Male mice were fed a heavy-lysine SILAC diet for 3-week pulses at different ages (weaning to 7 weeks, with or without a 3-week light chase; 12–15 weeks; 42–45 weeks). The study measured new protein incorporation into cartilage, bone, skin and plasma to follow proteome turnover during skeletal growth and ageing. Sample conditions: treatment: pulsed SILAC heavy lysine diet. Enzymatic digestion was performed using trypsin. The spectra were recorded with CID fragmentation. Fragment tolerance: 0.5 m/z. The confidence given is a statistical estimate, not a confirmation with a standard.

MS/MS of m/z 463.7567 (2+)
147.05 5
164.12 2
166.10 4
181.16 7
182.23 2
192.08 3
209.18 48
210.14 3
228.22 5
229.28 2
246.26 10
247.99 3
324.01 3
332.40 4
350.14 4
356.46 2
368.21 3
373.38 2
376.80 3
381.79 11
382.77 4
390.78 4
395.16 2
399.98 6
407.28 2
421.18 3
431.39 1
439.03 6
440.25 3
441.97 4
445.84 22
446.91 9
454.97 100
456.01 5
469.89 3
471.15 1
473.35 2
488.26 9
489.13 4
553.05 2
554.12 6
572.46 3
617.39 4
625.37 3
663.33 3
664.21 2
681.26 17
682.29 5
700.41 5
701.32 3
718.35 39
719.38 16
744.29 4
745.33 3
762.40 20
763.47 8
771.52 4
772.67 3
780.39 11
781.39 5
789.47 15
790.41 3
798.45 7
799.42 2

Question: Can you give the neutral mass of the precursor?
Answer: Computed: 925.499 Da. Method: (m/z − 1.00728) × 2.

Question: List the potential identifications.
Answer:
1) HATENKVK - 0.99

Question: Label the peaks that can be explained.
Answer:
prec-H2O++: 454.97
b2+: 209.18
y6+: 718.35
b7-H2O+: 762.40
b6+: 681.26
y6+ iso1: 719.38
y7+: 789.47
b7-H2O++: 381.79
b7+: 780.39
y2+: 246.26
y4+: 488.26
b7-H2O+ iso1: 763.47
b6+ iso1: 682.29
y6-H2O+: 700.41
b7+ iso1: 781.39
y1+: 147.05
y5+: 617.39
y4+ iso1: 489.13
b6-H2O+: 663.33
y7+ iso1: 790.41
b4-H2O+: 421.18

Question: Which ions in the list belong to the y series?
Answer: y1, y2, y4, y5, y6 and y7.

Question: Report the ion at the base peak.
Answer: The m/z 454.97 peak is prec-H2O++, meaning the whole peptide after loss of water.

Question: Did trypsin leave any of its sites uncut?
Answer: 1; cleavage was missed after K6.

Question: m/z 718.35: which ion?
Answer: The signal at m/z 718.35 corresponds to y6+, namely the last 6 residues (TENKVK), charge 1+.